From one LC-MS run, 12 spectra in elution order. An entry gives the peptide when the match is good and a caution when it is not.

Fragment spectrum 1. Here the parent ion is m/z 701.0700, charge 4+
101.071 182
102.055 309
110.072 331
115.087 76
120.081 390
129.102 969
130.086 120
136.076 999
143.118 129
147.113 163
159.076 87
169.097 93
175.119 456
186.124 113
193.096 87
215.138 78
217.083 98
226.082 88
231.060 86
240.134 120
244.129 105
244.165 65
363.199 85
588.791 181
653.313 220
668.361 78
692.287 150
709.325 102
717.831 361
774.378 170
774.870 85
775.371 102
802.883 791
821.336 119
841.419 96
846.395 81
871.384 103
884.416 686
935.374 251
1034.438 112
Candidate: KM[+15.9949]ATDEENVYGLEENAQSRQESTR
ID confidence: 0.90
Molecular formula: C112H181N35O47S
Source protein: GTPase IMAP family member 1 (GIMAP1, Q8WWP7)
Residues the ladder does not order: K1-E6, N15-E21, S22-T23
Peak annotations:
m/z 136.076: Y immonium
m/z 802.883: y14++
m/z 884.416: y15++
m/z 175.119: y1+
m/z 717.831: y12++
m/z 102.055: E immonium
m/z 935.374: b8+
m/z 653.313: y11++
m/z 101.071: Q immonium
m/z 588.791: y10++
m/z 774.378: y13++
m/z 692.287: b6+
m/z 821.336: b7+
m/z 1034.438: b9+
m/z 871.384: b8-CH4SO+
m/z 709.325: y12-NH3++
m/z 217.083: TD internal
m/z 363.199: y3+
m/z 846.395: y7-NH3+

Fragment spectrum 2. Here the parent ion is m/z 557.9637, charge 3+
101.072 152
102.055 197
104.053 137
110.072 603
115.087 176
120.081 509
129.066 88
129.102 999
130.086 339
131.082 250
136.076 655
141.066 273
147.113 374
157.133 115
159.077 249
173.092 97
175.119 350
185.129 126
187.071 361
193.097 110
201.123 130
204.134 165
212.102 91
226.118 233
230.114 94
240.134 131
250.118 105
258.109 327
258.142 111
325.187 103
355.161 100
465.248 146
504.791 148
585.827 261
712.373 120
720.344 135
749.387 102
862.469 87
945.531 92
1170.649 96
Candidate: ADALMPQETQALKQK
ID confidence: 0.90
Molecular formula: C71H122N20O24S
Source protein: Septin-1 (SEPTIN1, Q8WYJ6)
Residues the ladder does not order: A1-D2, L4-M5, P6-Q7, E8-Q14
Peak annotations:
m/z 129.102: y1-H2O+
m/z 147.113: y1+
m/z 187.071: b2+
m/z 130.086: y1-NH3+
m/z 258.109: b3+
m/z 585.827: y10++
m/z 159.077: a2+
m/z 102.055: E immonium
m/z 101.072: Q immonium
m/z 104.053: M immonium
m/z 258.142: y2-NH3+
m/z 355.161: PQE internal
m/z 1170.649: y10+
m/z 230.114: a3+
m/z 945.531: y8+

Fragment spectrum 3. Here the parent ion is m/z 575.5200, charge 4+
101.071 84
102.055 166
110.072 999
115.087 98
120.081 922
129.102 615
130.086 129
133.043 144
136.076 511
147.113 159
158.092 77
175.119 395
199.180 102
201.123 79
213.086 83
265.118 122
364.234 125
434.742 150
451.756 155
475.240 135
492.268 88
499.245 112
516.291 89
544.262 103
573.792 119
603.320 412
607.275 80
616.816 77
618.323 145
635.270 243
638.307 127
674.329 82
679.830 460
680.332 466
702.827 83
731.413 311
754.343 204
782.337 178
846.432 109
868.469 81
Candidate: NRGFC[+57.0215]FLEYEDHKSAAQAR
ID confidence: 0.99
Molecular formula: C99H147N31O31S
Source protein: Heterogeneous nuclear ribonucleoprotein R (HNRNPR, O43390)
Residues the ladder does not order: N1-F4, Y9-D11, A15-A18
Peak annotations:
m/z 110.072: H immonium
m/z 120.081: F immonium
m/z 136.076: Y immonium
m/z 603.320: y6+
m/z 175.119: y1+
m/z 731.413: y7+
m/z 635.270: b5+
m/z 754.343: a6+
m/z 782.337: b6+
m/z 102.055: E immonium
m/z 434.742: y8++
m/z 133.043: C(cam) immonium
m/z 475.240: b4+
m/z 638.307: y11++
m/z 516.291: y5+
m/z 101.071: Q immonium
m/z 702.827: y12++
m/z 868.469: y8+
m/z 607.275: a5+
m/z 158.092: y1-NH3+

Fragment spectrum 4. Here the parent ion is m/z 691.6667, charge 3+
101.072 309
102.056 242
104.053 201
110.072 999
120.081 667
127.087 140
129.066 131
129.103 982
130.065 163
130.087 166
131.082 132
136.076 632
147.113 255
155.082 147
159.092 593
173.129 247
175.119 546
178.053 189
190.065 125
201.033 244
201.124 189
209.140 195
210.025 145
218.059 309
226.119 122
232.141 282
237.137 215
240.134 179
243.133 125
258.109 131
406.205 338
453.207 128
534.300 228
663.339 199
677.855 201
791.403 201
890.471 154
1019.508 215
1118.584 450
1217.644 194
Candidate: GC[+57.0215]WDSIHVVEVQEKSSGR
ID confidence: 0.99
Molecular formula: C87H137N27O30S
Source protein: F-actin-capping protein subunit beta (CAPZB, P47756)
Residues the ladder does not order: G1-C2, W3-I6
Peak annotations:
m/z 110.072: H immonium
m/z 159.092: W immonium
m/z 175.119: y1+
m/z 1118.584: y10+
m/z 406.205: y4+
m/z 101.072: Q immonium
m/z 218.059: b2+
m/z 232.141: y2+
m/z 173.129: SI-CO internal
m/z 102.056: E immonium
m/z 534.300: y5+
m/z 237.137: HV internal
m/z 1019.508: y9+
m/z 677.855: y12++
m/z 791.403: y7+
m/z 663.339: y6+
m/z 209.140: HV-CO internal
m/z 1217.644: y11+
m/z 201.124: SI internal
m/z 890.471: y8+
m/z 258.109: QE internal
m/z 453.207: DSIH internal
m/z 190.065: a2+

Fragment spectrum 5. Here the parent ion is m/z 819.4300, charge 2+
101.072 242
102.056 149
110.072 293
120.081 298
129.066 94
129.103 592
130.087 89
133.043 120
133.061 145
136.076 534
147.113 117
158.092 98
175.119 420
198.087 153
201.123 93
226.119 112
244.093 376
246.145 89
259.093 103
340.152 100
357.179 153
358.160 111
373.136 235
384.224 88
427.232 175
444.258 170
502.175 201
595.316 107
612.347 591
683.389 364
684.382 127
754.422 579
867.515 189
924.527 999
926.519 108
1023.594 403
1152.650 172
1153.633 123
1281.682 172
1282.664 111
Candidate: IN[+0.9840]QEEVGLAAPAPTAR
ID confidence: 0.90
Next best: INQ[+0.9840]EEVGLAAPAPTAR [0.10]
These differ only in where the modification sits.
Molecular formula: C70H116N20O25
Source protein: Myeloid cell nuclear differentiation antigen (MNDA, P41218)
Residues the ladder does not order: I1-Q3, P11-A12, P13-A15
Peak annotations under the best match:
m/z 924.527: y10+
m/z 612.347: y6+
m/z 754.422: y8+
m/z 175.119: y1+
m/z 1023.594: y11+
m/z 244.093: N[+0.9840]Q internal
m/z 683.389: y7+
m/z 101.072: Q immonium
m/z 373.136: N[+0.9840]QE internal
m/z 502.175: N[+0.9840]QEE internal
m/z 867.515: y9+
m/z 427.232: y4-NH3+
m/z 1152.650: y12+
m/z 1281.682: y13+
m/z 444.258: y4+
m/z 357.179: b3+
m/z 102.056: E immonium
m/z 358.160: EEV internal
m/z 595.316: y6-NH3+
m/z 259.093: EE internal
m/z 340.152: b3-NH3+
m/z 158.092: y1-NH3+
m/z 201.123: a2+

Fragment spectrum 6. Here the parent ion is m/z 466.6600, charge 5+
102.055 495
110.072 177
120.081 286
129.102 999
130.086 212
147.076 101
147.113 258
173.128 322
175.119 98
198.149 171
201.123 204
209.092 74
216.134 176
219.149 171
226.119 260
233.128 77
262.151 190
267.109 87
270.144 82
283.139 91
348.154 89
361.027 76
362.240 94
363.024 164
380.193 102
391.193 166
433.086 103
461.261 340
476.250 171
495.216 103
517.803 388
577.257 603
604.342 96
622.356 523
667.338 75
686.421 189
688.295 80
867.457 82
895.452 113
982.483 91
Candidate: LSSSIIHEIDSILGNKPYSKK
ID confidence: 0.90
Molecular formula: C104H173N27O33
Source protein: Voltage-gated potassium channel subunit beta-2 (KCNAB2, Q13303)
Residues the ladder does not order: L1-S2, S3-E8, I9-I12, G14-K16, P17-Y18, S19-K20
Peak annotations:
m/z 129.102: y1-H2O+
m/z 622.356: y5+
m/z 102.055: E immonium
m/z 517.803: y9++
m/z 461.261: y8++
m/z 173.128: a2+
m/z 147.113: y1+
m/z 130.086: y1-NH3+
m/z 201.123: b2+
m/z 110.072: H immonium
m/z 476.250: KPYS internal
m/z 380.193: IHE internal
m/z 604.342: y5-H2O+
m/z 362.240: y3+
m/z 348.154: PYS internal
m/z 270.144: b3-H2O+
m/z 867.457: b8+

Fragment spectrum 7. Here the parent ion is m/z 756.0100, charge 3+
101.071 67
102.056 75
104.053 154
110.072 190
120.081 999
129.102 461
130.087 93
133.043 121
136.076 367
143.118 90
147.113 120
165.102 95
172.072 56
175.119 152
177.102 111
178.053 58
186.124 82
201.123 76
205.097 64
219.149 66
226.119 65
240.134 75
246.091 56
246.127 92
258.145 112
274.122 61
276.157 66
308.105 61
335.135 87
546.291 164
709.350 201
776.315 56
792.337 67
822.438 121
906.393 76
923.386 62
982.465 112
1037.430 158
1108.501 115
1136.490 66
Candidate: MNC[+57.0215]DRVFNVFC[+57.0215]LYGNVEK selected as M+1
ID confidence: 0.90
Molecular formula: C98H149N27O29S3
Source protein: Heterogeneous nuclear ribonucleoprotein L (HNRNPL, P14866)
Residues the ladder does not order: M1-N2, C3-V6, G14-V16
Peak annotations:
m/z 120.081: F immonium
m/z 129.102: y1-H2O+
m/z 136.076: Y immonium
m/z 709.350: y6+
m/z 546.291: y5+
m/z 1037.430: b8+
m/z 104.053: M immonium
m/z 822.438: y7+
m/z 133.043: C(cam) immonium
m/z 147.113: y1+
m/z 1108.501: a9+
m/z 982.465: y8+
m/z 258.145: y2-H2O+
m/z 130.087: y1-NH3+
m/z 246.127: C[+57.0215]L-CO internal
m/z 335.135: YGN internal
m/z 102.056: E immonium
m/z 276.157: y2+
m/z 1136.490: b9+
m/z 923.386: b7+
m/z 308.105: FC[+57.0215] internal
m/z 274.122: C[+57.0215]L internal
m/z 776.315: b6+
m/z 172.072: GN internal
m/z 246.091: b2+

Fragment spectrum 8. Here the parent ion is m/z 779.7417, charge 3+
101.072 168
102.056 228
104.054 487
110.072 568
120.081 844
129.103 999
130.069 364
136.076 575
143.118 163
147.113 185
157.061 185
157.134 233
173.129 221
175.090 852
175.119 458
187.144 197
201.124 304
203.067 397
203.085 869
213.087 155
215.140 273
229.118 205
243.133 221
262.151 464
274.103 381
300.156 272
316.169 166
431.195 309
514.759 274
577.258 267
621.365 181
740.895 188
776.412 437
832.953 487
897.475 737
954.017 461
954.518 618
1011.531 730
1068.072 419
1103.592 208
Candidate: MALDIEIATYRKLLEGEESR
ID confidence: 0.99
Molecular formula: C101H169N27O34S
Residues the ladder does not order: T9-E15, G16-E18
Peak annotations:
m/z 203.085: b2+
m/z 175.090: a2+
m/z 897.475: y15++
m/z 1011.531: y17++
m/z 954.518: y16++ 13C
m/z 136.076: Y immonium
m/z 832.953: y14++
m/z 104.054: M immonium
m/z 262.151: y2+
m/z 954.017: y16++
m/z 175.119: y1+
m/z 776.412: y13++
m/z 1068.072: y18++
m/z 431.195: b4+
m/z 201.124: LD-CO internal
m/z 215.140: IE-CO internal
m/z 300.156: ALD internal
m/z 577.258: y5+
m/z 102.056: E immonium
m/z 243.133: IE internal
m/z 1103.592: y19++
m/z 229.118: LD internal
m/z 740.895: y12++
m/z 316.169: b3+

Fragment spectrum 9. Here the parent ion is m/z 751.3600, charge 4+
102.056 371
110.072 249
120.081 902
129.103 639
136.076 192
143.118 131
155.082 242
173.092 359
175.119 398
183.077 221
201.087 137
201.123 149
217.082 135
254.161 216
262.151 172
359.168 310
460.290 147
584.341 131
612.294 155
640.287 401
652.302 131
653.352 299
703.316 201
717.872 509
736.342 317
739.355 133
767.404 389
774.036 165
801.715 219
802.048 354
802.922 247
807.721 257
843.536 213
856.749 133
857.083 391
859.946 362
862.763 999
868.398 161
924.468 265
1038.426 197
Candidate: EATDPRPC[+57.0215]EVENAVESWRTSVETALR
ID confidence: 0.90
Molecular formula: C125H200N38O46S
Source protein: F-actin-capping protein subunit alpha-2 (CAPZA2, P47755)
Residues the ladder does not order: E1-A2, T3-D4, P5-V10, S16-E22, T23-L25
Peak annotations:
m/z 862.763: y22+++
m/z 717.872: y12++
m/z 640.287: PRPC[+57.0215]E internal
m/z 175.119: y1+
m/z 767.404: y13++
m/z 102.056: a1+
m/z 859.946: y15++
m/z 173.092: a2+
m/z 653.352: y11++
m/z 924.468: y16++
m/z 802.922: y14++
m/z 183.077: b2-H2O+
m/z 254.161: PR internal
m/z 1038.426: b9-H2O+
m/z 460.290: y4+
m/z 201.087: b2+
m/z 217.082: TD internal
m/z 739.355: PRPC[+57.0215]EV internal
m/z 652.302: b6-H2O+

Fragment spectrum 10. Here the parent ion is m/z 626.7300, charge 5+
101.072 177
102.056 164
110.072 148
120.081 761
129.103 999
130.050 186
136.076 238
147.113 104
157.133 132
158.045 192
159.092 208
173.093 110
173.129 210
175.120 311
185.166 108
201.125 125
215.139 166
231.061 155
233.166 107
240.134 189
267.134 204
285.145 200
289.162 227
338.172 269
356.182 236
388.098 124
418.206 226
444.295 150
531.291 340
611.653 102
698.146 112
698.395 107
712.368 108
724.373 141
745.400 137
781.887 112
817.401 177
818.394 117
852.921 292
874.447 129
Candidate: LATALQKLEEAEKAADESERGMKVIENR
ID confidence: 0.90
Molecular formula: C131H225N39O47S
Residues the ladder does not order: L1-E12, E17-V24
Peak annotations:
m/z 531.291: y4+
m/z 175.120: y1+
m/z 852.921: y15++
m/z 289.162: y2+
m/z 418.206: y3+
m/z 817.401: y14++
m/z 101.072: Q immonium
m/z 102.056: E immonium
m/z 724.373: y12++
m/z 157.133: a2+
m/z 781.887: y13++
m/z 611.653: y16+++

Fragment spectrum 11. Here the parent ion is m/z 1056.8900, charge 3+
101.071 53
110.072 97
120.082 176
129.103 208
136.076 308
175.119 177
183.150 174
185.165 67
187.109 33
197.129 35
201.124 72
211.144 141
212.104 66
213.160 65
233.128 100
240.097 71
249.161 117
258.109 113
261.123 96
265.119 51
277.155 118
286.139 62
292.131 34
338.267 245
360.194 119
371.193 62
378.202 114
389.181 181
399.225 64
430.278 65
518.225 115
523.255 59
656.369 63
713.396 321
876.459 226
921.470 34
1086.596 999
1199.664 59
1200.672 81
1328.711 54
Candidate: IYTYIGEVLVSVN[+0.9840]PYQELPLYGPEAIAR
ID confidence: 0.55
Next best: IYTYIGEVLVSVNPYQ[+0.9840]ELPLYGPEAIAR [0.25]; IYTYIGEVLVSVNPYQELPLYGPEAIAR selected as M+1 [0.05]
Source protein: Unconventional myosin-Ig (MYO1G, B0I1T2)
Peak annotations under the best match:
m/z 1086.596: y10+
m/z 713.396: y7+
m/z 136.076: Y immonium
m/z 876.459: y8+
m/z 389.181: PYQ internal
m/z 175.119: y1+
m/z 183.150: LP-CO internal
m/z 211.144: LP internal
m/z 360.194: b3-H2O+
m/z 277.155: b2+
m/z 249.161: a2+
m/z 518.225: PYQE internal
m/z 378.202: b3+
m/z 258.109: QE internal
m/z 233.128: PY-CO internal
m/z 261.123: PY internal
m/z 240.097: QE-H2O internal
m/z 185.165: VL-CO internal
m/z 213.160: VL internal
m/z 430.278: y4+
m/z 399.225: IGEV internal
m/z 656.369: y6+
m/z 286.139: GEV internal
m/z 371.193: QEL internal
m/z 523.255: b4-H2O+
m/z 1328.711: y12+
m/z 101.071: Q immonium
m/z 265.119: YT internal
m/z 292.131: YQ internal
m/z 921.470: b8-H2O+
m/z 187.109: VS internal

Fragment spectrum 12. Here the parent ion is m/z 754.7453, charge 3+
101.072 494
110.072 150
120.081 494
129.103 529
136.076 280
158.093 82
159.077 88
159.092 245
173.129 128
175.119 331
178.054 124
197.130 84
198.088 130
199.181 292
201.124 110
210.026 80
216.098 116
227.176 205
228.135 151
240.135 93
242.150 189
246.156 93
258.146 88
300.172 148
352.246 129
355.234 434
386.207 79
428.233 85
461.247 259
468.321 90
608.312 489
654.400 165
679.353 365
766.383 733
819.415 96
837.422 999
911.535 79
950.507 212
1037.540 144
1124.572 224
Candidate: LLQLWVSAVQSSIASAFSQAR
ID confidence: 0.99
Molecular formula: C102H164N28O30
Source protein: Arf-GAP with coiled-coil, ANK repeat and PH domain-containing protein 1 (ACAP1, Q15027)
Residues the ladder does not order: V6-A8, V9-Q10, S18-Q19
Peak annotations:
m/z 837.422: y8+
m/z 766.383: y7+
m/z 120.081: F immonium
m/z 101.072: Q immonium
m/z 608.312: y5+
m/z 355.234: b3+
m/z 679.353: y6+
m/z 175.119: y1+
m/z 199.181: a2+
m/z 461.247: y4+
m/z 159.092: W immonium
m/z 1124.572: y11+
m/z 950.507: y9+
m/z 227.176: b2+
m/z 242.150: LQ internal
m/z 654.400: b5+
m/z 228.135: VQ internal
m/z 300.172: LW internal
m/z 1037.540: y10+
m/z 198.088: QS-H2O internal
m/z 173.129: SI-CO internal
m/z 216.098: QS internal
m/z 201.124: SI internal
m/z 819.415: y8-H2O+
m/z 246.156: y2+
m/z 240.135: VSA-H2O internal
m/z 468.321: b4+
m/z 159.077: SA internal
m/z 258.146: VSA internal
m/z 428.233: QLW internal
m/z 158.093: y1-NH3+
m/z 911.535: b8+
m/z 386.207: SAVQ internal

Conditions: Sampled organism(s): Homo sapiens. Sample conditions: material: peripheral blood mononuclear cells; treatment: inflammatory stimulation plus dexamethasone; extract: nuclear proteins; method: Q Exactive LC-MS/MS. Proteins were digested with trypsin. Acquired with HCD fragmentation.